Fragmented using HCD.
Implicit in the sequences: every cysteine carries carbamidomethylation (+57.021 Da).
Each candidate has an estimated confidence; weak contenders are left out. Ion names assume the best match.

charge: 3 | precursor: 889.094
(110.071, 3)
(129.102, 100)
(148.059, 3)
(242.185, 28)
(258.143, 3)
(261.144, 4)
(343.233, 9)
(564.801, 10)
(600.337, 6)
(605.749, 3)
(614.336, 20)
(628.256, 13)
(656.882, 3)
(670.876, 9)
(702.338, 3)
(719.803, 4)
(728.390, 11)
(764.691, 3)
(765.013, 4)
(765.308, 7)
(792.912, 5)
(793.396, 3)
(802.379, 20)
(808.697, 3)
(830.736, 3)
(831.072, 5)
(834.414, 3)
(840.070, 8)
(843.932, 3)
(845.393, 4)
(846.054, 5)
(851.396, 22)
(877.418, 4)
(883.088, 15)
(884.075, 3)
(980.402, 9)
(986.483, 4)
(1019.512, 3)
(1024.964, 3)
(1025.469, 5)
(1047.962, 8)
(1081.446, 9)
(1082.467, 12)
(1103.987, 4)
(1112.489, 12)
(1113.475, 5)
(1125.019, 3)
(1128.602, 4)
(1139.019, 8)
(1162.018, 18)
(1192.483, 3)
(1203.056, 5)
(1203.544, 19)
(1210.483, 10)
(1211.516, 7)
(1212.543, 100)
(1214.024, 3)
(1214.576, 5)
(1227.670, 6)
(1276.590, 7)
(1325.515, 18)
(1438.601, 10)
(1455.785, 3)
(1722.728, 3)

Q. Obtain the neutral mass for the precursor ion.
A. 2664.260 Da, i.e. (m/z − 1.00728) × 3.

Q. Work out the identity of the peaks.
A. H immonium = 110.071, y_1 = 148.059, b_2 = 242.185, y_2 = 261.144, b_3 = 343.233, b_10++ = 564.801, y_10++ = 605.749, b_11++ = 614.336, y_5 = 628.256, b_12++ = 670.876, y_12++ = 719.803, b_13++ = 728.390, y_6 = 765.308, b_14++ = 792.912, y_21+++ = 808.697, y_22+++ = 851.396, precursor-H2O+++ = 883.088, y_8 = 980.402, b_18++ = 1019.512, y_18++ = 1047.962, y_9 = 1081.446, y_19++ = 1112.489, b_10 = 1128.602, y_20++ = 1162.018, y_10-H2O = 1192.483, b_21++ = 1203.056, y_21-H2O++ = 1203.544, y_10 = 1210.483, y_21++ = 1212.543, b_11 = 1227.670, y_22++ = 1276.590, y_11 = 1325.515, y_12 = 1438.601, b_13 = 1455.785

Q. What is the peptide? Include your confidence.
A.
1. IKTVETRDGQVIN[+0.9840]ETSQHHDDLE - 0.99